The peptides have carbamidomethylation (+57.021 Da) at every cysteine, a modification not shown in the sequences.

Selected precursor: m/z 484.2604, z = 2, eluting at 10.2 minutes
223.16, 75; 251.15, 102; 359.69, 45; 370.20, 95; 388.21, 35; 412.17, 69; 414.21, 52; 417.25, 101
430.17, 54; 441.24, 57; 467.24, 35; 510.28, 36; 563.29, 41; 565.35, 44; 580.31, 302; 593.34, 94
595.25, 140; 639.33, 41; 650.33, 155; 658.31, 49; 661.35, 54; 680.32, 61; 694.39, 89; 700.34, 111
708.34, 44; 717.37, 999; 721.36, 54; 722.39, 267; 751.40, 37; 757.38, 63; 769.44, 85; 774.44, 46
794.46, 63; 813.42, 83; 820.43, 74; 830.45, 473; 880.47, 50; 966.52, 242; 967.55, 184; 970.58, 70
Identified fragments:
417.25 y3+ +ELR
580.31 y4+ +Y
717.37 y5+ +H
830.45 y6+ +L
251.15 b2+ +HL
388.21 b3+ +H
680.32 b5+ +YE
563.29 y4-NH3+
700.34 y5-NH3+
813.42 y6-NH3+
370.20 b3-H2O+
223.16 a2+
412.17 internal HYE-H2O
414.21 internal LHY
430.17 internal HYE
Ranked matches:
- HLHYELR, 0.99
PTMs: none; Molecular formula: C44H66N14O11; Precursor mass error: +2.8 ppm; Intensity explained: 56%; Neutral mass: 966.506 Da; Stretches of unproven order: L6-R7

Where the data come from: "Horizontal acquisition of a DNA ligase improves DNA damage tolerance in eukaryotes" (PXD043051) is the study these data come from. The sample material stems from Adineta vaga. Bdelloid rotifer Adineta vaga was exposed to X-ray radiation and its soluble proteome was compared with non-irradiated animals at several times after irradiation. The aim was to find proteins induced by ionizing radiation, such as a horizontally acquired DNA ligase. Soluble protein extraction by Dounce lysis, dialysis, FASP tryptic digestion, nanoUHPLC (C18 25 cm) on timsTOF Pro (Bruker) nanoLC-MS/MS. Experimental condition: material: whole animal soluble protein extract. The digestion used trypsin. Instrument | timsTOF Pro.